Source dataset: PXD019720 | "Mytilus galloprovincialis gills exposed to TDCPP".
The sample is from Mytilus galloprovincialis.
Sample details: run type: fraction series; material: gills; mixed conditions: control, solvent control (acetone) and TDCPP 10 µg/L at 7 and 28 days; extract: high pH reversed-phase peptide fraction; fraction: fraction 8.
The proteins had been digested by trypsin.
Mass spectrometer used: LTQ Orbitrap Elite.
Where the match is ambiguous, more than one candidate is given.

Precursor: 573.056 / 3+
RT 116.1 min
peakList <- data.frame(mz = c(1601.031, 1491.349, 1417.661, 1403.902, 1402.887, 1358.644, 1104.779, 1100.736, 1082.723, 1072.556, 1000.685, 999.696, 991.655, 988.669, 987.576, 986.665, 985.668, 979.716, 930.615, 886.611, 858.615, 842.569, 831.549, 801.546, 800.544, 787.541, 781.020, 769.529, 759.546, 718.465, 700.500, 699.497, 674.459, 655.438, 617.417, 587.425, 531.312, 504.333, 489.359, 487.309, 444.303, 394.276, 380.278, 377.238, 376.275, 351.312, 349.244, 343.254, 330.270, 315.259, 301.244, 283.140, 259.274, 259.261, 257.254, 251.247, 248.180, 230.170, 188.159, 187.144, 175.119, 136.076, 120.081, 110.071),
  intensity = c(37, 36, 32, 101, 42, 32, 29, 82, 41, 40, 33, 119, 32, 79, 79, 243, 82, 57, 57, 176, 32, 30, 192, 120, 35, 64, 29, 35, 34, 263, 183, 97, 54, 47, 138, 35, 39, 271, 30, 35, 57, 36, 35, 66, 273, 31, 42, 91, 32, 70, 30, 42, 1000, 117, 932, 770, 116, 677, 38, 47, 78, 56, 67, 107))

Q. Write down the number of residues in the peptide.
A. 9 residues long.

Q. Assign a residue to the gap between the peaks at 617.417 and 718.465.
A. The spacing comes out at 101.048. That corresponds to threonine (T), residue mass 101.048.

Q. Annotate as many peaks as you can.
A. cleaved tag (230.17), y1 (376.28), y2 (504.33), y4 (718.47), y5 (831.55), b4 (886.61), y3 (617.42), b5 (999.70), b6 (1100.74), b3 (787.54), y6 (930.62), b2 (674.46), b6-H2O (1082.72), b3++ (394.28), y2-NH3 (487.31), b3-H2O (769.53), b1 (587.43), a3 (759.55), a4 (858.62)

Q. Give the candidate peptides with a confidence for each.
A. (tmt)-K(tmt)SLVLTIQK(tmt) - 99%

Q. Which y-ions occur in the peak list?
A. y1, y2, y3, y4, y5 and y6.

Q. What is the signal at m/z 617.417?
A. That's y3 at m/z 617.417, in other words the last 3 residues (IQK), charge 1+.

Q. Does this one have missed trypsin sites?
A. It contains 1, located after K1.